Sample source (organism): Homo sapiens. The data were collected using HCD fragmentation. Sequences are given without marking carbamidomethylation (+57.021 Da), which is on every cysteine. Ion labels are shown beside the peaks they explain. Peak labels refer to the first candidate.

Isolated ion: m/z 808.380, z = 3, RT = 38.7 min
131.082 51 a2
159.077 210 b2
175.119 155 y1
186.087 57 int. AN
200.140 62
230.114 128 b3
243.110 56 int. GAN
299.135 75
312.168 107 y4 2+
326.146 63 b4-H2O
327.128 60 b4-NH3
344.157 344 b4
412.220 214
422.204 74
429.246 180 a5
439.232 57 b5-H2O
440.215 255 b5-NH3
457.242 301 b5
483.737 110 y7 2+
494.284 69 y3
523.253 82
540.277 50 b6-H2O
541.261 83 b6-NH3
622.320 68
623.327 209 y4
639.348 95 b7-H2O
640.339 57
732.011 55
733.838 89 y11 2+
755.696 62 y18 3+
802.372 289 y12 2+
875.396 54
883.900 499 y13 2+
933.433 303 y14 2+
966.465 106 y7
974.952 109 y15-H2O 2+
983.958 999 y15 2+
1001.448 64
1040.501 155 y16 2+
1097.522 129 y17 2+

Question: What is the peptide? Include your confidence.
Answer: TGANITVYHTFHDEVDEYRR [0.90]